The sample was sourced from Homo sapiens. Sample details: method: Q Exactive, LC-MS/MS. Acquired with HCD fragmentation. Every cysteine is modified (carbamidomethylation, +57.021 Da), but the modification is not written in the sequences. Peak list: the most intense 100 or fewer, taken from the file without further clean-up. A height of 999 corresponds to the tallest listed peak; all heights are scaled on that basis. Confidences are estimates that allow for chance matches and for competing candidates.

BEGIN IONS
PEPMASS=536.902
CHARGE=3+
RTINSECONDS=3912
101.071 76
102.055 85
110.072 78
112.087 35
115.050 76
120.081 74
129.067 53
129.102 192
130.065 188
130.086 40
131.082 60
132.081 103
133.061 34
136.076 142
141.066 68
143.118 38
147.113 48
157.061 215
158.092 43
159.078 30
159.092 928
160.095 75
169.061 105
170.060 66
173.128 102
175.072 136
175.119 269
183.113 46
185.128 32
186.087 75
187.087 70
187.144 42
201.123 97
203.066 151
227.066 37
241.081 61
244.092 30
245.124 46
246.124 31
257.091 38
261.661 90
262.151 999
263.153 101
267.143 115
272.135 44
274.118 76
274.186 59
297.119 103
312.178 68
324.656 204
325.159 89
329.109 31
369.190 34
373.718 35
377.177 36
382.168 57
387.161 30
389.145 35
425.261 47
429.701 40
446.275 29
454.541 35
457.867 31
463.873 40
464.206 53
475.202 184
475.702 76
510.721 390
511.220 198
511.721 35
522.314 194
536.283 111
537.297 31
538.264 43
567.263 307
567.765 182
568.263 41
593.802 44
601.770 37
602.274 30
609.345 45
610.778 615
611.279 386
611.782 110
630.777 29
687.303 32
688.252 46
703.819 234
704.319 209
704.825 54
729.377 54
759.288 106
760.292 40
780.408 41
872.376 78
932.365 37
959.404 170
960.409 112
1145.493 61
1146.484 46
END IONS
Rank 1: SDWSLAGEDDRDSR (confidence 0.99)
Intensity explained: 65%
Bonds covered: 11 of 13
Organism: Homo sapiens
Measured neutral mass: 1607.684 Da
Labelled peaks: 175.119 -> y(1); 262.151 -> y(2); 377.177 -> y(3); 267.143 -> y(4)^2+; 324.656 -> y(5)^2+; 382.168 -> y(6)^2+; 475.202 -> y(8)^2+; 510.721 -> y(9)^2+; 567.263 -> y(10)^2+; 610.778 -> y(11)^2+; 703.819 -> y(12)^2+; 203.066 -> b(2); 389.145 -> b(3); 158.092 -> y(1)-17; 245.124 -> y(2)-17; 932.365 -> y(8)-17; 601.770 -> y(11)-18^2+; 175.072 -> a(2); 101.071 -> internal AG-28; 129.067 -> internal AG; 173.128 -> internal SL-28; 183.113 -> internal SL-18; 185.128 -> internal LA; 201.123 -> internal SL; 246.124 -> internal WS-28; 272.135 -> internal DR; 274.118 -> internal WS; 387.161 -> internal DDR; 102.055 -> imm(E); 112.087 -> imm(R-17); 159.092 -> imm(W); 160.095 -> imm(W) M+1; 263.153 -> y(2) M+1; 325.159 -> y(5)^2+ M+1; 475.702 -> y(8)^2+ M+1; 511.220 -> y(9)^2+ M+1; 511.721 -> y(9)^2+ M+2; 567.765 -> y(10)^2+ M+1; 568.263 -> y(10)^2+ M+2; 602.274 -> y(11)-18^2+ M+1; 611.279 -> y(11)^2+ M+1; 611.782 -> y(11)^2+ M+2; 704.319 -> y(12)^2+ M+1; 704.825 -> y(12)^2+ M+2